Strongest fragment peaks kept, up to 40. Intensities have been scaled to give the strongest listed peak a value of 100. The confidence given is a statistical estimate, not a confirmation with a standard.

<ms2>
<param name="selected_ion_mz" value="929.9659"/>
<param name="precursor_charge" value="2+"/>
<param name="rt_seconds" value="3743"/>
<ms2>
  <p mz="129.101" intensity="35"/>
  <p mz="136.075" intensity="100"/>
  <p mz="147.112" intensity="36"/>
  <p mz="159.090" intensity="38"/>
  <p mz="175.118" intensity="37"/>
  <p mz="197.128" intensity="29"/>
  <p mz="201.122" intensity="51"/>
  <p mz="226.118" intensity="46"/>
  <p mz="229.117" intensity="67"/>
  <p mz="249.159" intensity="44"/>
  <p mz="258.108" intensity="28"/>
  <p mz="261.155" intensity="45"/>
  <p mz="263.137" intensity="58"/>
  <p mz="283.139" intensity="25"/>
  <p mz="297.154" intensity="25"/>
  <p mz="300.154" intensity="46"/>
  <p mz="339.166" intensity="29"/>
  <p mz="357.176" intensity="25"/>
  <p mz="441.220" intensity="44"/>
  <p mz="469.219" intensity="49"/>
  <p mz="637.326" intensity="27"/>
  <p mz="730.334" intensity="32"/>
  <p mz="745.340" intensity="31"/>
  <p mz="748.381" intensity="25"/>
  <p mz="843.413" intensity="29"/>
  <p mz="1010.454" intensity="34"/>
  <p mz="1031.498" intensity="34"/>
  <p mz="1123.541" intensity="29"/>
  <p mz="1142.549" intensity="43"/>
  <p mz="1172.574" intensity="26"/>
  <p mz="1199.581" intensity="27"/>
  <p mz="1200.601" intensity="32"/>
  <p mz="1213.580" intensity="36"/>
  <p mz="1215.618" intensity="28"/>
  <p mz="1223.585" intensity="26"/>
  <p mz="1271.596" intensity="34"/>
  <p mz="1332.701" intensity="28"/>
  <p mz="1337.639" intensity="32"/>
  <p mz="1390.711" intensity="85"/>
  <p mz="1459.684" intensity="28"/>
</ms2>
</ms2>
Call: PSFHPLSDELVNYVNK
Match confidence: 90%
Molecular formula: C85H127N21O26; Monoisotopic mass: 1857.9261 Da; Error: -4.8 ppm; Share of listed intensity explained: 33%; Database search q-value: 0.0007; Taxon: Homo sapiens; Precursor neutral mass: 1857.917 Da
Assignments:
136.08 → Y immonium
1390.71 → y12
469.22 → b4
261.16 → y2
441.22 → a4
147.11 → y1
129.10 → y1-18
1010.45 → b9
1123.54 → b10
637.33 → y5
748.38 → b7-18

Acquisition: Sample from Homo sapiens. The sample: material: saliva. Protein digestion was performed with trypsin. Mass spectrometer Q Exactive, fragmentation HCD.